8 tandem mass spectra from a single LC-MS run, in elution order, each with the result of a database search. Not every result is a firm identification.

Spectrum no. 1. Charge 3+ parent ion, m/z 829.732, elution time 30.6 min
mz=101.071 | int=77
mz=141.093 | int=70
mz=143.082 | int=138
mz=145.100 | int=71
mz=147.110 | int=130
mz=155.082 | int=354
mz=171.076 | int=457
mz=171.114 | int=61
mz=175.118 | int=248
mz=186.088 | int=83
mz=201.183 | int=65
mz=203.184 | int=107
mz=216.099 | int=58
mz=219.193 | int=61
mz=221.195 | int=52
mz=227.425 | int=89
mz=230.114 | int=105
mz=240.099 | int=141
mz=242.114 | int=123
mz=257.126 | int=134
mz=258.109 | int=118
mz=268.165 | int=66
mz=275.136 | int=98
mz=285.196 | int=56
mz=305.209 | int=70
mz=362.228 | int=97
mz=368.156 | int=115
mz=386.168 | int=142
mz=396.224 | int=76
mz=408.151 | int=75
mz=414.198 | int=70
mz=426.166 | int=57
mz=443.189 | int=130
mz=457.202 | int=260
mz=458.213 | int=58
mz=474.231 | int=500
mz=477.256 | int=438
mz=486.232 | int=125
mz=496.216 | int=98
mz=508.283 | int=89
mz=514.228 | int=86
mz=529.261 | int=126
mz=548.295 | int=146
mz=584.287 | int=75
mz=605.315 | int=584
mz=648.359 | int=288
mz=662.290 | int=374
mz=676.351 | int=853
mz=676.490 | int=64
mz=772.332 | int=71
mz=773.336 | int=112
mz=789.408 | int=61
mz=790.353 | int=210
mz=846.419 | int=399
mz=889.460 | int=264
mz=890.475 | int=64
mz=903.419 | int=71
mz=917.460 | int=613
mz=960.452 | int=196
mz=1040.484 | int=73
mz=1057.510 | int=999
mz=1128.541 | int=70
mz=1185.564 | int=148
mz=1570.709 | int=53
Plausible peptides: {"[+304.2054]-GDAGAP[+15.9949]GAP[+15.9949]GSQGAPGLQGMP[+15.9949]GER": "more likely than not"}
Assigned peaks:
- 101.071: Imm-Q
- 143.082: int P[+15.9949]G-CO
- 155.082: int PG
- 171.076: int P[+15.9949]G
- 175.118: y(1)
- 186.088: int QG
- 216.099: int SQ
- 240.099: int P[+15.9949]GS-H2O
- 242.114: int GAP[+15.9949]
- 257.126: int QGA
- 258.109: int P[+15.9949]GS
- 268.165: int PGL
- 305.209: cleaved tag
- 362.228: b(1)
- 386.168: int P[+15.9949]GSQ
- 396.224: int PGLQ
- 443.189: int P[+15.9949]GSQG
- 457.202: y(4)-NH3
- 474.231: y(4)
- 477.256: b(2)
- 529.261: y(10)²⁺
- 548.295: b(3)
- 584.287: y(12)-H2O²⁺
- 605.315: b(4)
- 648.359: a(5)
- 662.290: y(6)
- 676.351: b(5)
- 772.332: y(7)-H2O
- 773.336: y(7)-NH3
- 789.408: b(6)
- 790.353: y(7)
- 846.419: b(7)
- 889.460: a(8)
- 903.419: y(8)
- 917.460: b(8)
- 960.452: y(9)
- 1040.484: y(10)-NH3
- 1057.510: y(10)
- 1128.541: y(11)
- 1185.564: y(12)
- 1570.709: y(16)

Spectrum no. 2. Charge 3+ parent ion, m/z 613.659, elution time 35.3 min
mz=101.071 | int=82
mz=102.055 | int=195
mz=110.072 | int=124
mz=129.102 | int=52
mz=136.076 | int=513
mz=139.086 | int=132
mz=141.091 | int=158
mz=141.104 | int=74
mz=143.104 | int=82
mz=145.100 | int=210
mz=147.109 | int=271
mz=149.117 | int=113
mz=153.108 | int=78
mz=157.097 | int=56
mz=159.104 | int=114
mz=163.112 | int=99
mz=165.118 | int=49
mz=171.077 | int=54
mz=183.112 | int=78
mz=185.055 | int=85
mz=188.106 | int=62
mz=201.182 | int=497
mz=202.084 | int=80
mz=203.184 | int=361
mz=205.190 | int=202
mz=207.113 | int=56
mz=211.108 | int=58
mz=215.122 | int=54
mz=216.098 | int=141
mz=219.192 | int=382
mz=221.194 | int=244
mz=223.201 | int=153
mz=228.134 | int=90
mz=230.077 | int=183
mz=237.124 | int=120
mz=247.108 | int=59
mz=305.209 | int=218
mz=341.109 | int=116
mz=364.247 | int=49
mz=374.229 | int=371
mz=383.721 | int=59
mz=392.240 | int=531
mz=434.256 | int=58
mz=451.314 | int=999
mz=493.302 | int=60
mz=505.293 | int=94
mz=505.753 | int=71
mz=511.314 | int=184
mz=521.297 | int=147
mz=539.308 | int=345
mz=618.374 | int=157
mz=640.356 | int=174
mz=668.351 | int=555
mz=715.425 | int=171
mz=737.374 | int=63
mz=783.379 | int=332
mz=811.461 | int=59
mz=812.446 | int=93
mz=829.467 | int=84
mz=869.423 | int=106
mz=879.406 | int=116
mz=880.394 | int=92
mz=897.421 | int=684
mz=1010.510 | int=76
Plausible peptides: {"[+304.2054]-SFEN[+0.9840]NLNTYK[+304.2054]": "highly likely"}
Cleavages seen: 8 of 9
Assigned peaks:
- 102.055: Imm-E
- 136.076: Imm-Y
- 216.098: int NT
- 228.134: int NL
- 230.077: int N[+0.9840]N
- 305.209: cleaved tag
- 364.247: a(1)
- 392.240: b(1)
- 451.314: y(1)
- 511.314: a(2)
- 521.297: b(2)-H2O
- 539.308: b(2)
- 640.356: a(3)
- 668.351: b(3)
- 715.425: y(3)
- 783.379: b(4)
- 811.461: y(4)-H2O
- 812.446: y(4)-NH3
- 829.467: y(4)
- 869.423: a(5)
- 879.406: b(5)-H2O
- 880.394: b(5)-NH3
- 897.421: b(5)
- 1010.510: b(6)

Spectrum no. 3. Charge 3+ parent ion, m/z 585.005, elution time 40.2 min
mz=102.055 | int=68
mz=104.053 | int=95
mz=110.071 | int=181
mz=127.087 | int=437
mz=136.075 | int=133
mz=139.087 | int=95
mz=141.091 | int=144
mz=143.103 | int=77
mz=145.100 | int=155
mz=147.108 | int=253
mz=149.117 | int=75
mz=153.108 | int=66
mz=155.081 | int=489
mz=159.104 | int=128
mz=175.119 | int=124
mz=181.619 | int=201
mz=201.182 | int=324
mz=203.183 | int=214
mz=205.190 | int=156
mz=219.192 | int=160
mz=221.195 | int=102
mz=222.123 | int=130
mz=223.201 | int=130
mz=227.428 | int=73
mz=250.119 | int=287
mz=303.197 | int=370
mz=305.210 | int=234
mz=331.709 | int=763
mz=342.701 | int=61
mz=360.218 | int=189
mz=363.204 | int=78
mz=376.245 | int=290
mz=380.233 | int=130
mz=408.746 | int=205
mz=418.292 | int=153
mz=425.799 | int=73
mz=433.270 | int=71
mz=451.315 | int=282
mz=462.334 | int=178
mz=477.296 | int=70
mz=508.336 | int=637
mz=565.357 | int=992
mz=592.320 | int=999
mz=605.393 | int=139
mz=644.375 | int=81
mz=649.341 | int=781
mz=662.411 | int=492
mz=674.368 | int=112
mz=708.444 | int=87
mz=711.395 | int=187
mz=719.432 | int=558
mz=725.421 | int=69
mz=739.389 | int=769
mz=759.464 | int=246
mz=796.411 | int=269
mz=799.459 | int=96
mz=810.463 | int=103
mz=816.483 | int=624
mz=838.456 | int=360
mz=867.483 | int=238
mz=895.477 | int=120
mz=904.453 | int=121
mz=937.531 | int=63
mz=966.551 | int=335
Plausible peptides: not identified

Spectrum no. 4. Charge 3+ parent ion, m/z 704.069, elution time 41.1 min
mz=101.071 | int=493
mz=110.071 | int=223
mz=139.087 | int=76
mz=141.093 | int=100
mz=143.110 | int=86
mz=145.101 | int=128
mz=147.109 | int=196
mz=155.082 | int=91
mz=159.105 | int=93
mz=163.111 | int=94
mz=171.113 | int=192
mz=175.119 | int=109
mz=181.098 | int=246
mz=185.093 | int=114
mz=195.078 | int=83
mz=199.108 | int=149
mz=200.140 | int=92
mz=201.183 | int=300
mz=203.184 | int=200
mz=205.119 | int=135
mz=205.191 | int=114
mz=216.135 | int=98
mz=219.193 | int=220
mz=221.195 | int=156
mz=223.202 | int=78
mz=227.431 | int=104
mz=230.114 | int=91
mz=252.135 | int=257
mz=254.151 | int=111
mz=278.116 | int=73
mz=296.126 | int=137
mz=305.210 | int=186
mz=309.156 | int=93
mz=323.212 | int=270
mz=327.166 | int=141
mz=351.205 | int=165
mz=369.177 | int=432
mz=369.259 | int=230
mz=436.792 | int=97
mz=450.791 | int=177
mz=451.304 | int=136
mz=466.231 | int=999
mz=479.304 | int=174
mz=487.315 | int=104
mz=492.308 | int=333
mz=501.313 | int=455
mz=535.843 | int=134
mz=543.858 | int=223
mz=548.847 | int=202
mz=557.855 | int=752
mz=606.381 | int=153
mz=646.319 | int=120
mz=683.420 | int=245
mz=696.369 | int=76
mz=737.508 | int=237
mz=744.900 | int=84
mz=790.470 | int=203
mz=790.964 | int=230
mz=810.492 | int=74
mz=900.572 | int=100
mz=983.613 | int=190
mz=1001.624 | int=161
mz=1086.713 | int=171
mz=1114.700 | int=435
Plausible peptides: {"[+304.2054]-K[+304.2054]YTLPPGVDPTQVS": "almost certain"}
Cleavages seen: 8 of 13
Peptide ends: one end was not made by the enzyme
Assigned peaks:
- 101.071: Imm-Q
- 205.119: y(2)
- 252.135: int PPG
- 254.151: int PGV
- 305.210: cleaved tag
- 309.156: int PTQ-H2O
- 327.166: int PTQ
- 369.177: int PGVD
- 369.259: b(1)²⁺
- 450.791: b(2)²⁺
- 466.231: int PPGVD
- 492.308: b(3)-H2O²⁺
- 501.313: b(3)²⁺
- 548.847: b(4)-H2O²⁺
- 557.855: b(4)²⁺
- 606.381: b(5)²⁺
- 683.420: b(7)²⁺
- 737.508: b(1)
- 790.470: b(9)²⁺
- 900.572: b(2)
- 983.613: b(3)-H2O
- 1001.624: b(3)
- 1086.713: a(4)
- 1114.700: b(4)

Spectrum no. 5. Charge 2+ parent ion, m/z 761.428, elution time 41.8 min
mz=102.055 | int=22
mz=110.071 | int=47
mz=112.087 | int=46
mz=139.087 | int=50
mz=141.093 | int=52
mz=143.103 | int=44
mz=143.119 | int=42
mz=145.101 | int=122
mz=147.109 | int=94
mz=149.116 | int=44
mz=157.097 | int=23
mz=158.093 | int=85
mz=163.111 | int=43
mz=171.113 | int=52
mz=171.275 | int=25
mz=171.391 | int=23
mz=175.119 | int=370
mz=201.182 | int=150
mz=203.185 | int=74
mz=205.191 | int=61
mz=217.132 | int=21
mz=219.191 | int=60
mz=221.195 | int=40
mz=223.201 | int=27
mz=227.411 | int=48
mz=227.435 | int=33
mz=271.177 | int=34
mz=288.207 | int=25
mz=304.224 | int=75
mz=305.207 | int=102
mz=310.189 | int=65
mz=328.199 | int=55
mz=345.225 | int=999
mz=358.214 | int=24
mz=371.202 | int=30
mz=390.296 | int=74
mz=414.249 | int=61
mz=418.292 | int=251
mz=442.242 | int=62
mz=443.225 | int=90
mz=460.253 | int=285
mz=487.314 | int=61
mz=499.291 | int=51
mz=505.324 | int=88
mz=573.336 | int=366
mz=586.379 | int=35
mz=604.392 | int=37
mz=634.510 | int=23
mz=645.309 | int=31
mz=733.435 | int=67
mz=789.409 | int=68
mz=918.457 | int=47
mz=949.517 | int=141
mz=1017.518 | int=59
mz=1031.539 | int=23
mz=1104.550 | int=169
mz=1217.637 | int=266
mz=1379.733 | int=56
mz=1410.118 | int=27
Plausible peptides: {"[+304.2054]-LSVETDIN[+0.9840]GLR": "almost certain"}
Cleavages seen: 9 of 10
Assigned peaks:
- 102.055: Imm-E
- 112.087: Imm-R-NH3
- 143.119: int GL-CO
- 158.093: y(1)-NH3
- 171.113: int GL
- 175.119: y(1)
- 271.177: y(2)-NH3
- 288.207: y(2)
- 328.199: y(3)-NH3
- 345.225: y(3)
- 390.296: a(1)
- 418.292: b(1)
- 442.242: y(4)-H2O
- 443.225: y(4)-NH3
- 460.253: y(4)
- 487.314: b(2)-H2O
- 505.324: b(2)
- 573.336: y(5)
- 586.379: b(3)-H2O
- 604.392: b(3)
- 733.435: b(4)
- 789.409: y(7)
- 918.457: y(8)
- 949.517: b(6)
- 1017.518: y(9)
- 1104.550: y(10)
- 1217.637: b(9)-NH3

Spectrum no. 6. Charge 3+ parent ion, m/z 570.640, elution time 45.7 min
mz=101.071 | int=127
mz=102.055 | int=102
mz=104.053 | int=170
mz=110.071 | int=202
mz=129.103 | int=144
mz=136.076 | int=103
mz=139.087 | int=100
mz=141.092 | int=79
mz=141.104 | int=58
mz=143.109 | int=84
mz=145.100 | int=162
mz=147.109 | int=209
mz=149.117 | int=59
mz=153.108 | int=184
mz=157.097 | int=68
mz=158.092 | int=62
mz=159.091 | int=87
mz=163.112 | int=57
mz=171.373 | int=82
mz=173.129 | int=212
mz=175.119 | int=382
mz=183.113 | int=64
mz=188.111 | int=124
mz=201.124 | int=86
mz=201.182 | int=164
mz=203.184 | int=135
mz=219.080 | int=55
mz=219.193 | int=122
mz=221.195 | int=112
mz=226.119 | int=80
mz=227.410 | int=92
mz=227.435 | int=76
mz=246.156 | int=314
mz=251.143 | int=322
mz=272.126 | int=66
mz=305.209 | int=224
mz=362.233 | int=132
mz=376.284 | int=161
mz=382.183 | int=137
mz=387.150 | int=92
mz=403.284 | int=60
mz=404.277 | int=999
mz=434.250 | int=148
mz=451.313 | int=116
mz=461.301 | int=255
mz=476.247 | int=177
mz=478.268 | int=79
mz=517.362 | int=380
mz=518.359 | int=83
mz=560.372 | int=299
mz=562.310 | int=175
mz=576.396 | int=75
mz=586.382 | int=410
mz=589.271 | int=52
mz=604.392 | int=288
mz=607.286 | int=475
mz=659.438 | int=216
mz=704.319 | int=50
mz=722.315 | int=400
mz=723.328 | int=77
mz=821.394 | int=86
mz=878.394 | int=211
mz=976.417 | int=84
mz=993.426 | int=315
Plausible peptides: {"[+304.2054]-VLSIN[+0.9840]GVDMTEAR": "highly likely"}
Cleavages seen: 11 of 12
Assigned peaks:
- 102.055: Imm-E
- 104.053: Imm-M
- 129.103: int GV-CO
- 157.097: int GV
- 158.092: y(1)-NH3
- 173.129: int LS-CO
- 175.119: y(1)
- 183.113: int LS-H2O
- 201.124: int LS
- 246.156: y(2)
- 272.126: int N[+0.9840]GV
- 376.284: a(1)
- 387.150: int N[+0.9840]GVD
- 404.277: b(1)
- 476.247: y(4)
- 517.362: b(2)
- 576.396: a(3)
- 586.382: b(3)-H2O
- 589.271: y(5)-H2O
- 604.392: b(3)
- 607.286: y(5)
- 722.315: y(6)
- 821.394: y(7)
- 878.394: y(8)
- 976.417: y(9)-NH3
- 993.426: y(9)

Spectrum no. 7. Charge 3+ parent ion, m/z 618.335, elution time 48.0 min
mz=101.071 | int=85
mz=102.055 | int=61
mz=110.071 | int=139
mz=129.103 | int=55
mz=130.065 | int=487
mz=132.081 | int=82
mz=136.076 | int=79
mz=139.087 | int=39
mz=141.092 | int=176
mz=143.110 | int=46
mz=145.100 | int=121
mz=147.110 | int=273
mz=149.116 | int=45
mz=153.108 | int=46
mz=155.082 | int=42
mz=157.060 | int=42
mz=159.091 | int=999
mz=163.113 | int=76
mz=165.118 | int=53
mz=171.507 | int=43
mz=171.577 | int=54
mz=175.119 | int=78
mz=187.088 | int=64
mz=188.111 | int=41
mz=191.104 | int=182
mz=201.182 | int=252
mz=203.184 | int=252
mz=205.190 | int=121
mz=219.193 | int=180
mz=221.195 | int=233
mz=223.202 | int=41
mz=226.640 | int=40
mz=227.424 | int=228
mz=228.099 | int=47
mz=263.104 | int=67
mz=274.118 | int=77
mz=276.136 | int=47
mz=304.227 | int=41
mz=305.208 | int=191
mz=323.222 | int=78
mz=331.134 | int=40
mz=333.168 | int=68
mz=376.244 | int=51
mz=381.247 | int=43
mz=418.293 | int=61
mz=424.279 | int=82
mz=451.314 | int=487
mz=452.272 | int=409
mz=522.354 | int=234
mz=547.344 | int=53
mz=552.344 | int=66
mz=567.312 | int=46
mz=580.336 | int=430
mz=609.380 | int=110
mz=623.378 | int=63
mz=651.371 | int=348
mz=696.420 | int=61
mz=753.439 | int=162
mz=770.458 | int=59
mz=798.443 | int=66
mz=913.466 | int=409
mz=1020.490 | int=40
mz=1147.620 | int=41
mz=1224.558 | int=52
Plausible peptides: {"[+304.2054]-FQAFDWGSSAK[+304.2054] isolated at M+1": "almost certain"}
Cleavages seen: 10 of 10
Assigned peaks:
- 101.071: Imm-Q
- 159.091: Imm-W
- 305.208: cleaved tag
- 424.279: a(1)
- 451.314: y(1)
- 452.272: b(1)
- 522.354: y(2)
- 552.344: a(2)
- 580.336: b(2)
- 609.380: y(3)
- 623.378: a(3)
- 651.371: b(3)
- 696.420: y(4)
- 753.439: y(5)
- 798.443: b(4)
- 913.466: b(5)

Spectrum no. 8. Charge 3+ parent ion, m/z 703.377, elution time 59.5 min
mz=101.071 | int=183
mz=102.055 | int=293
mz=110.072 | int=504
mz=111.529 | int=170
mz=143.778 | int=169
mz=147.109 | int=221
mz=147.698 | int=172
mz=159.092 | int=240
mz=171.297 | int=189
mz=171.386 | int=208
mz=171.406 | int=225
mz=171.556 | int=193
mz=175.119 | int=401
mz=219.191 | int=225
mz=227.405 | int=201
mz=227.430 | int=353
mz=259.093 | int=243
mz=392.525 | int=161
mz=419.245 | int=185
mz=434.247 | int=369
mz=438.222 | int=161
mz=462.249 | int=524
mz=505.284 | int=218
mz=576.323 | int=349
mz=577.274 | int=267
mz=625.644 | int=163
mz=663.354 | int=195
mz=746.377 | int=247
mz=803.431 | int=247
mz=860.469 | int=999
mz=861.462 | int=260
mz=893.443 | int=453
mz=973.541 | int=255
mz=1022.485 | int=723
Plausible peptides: {"[+304.2054]-EAASTEELLGLLDC[+71.0371]LR": "more likely than not"}
Assigned peaks:
- 102.055: Imm-E
- 175.119: y(1)
- 434.247: b(1)
- 462.249: y(3)
- 505.284: b(2)
- 576.323: b(3)
- 577.274: y(4)
- 663.354: b(4)
- 746.377: b(5)-H2O
- 803.431: y(6)
- 860.469: y(7)
- 893.443: b(6)
- 973.541: y(8)
- 1022.485: b(7)

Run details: Sample species: Capra hircus. Ovarian proteins extracted, trypsin digested, iTRAQ labelled and pooled; Easy-nLC 1200 C18 nano-LC (60 min gradient) coupled to Orbitrap Exploris 480, nano-ESI positive, data-dependent acquisition with HCD. Sample details: strain: Anhui white goat; material: ovary; itraq mix: prepubertal and pubertal ovaries. Digestion protease: trypsin.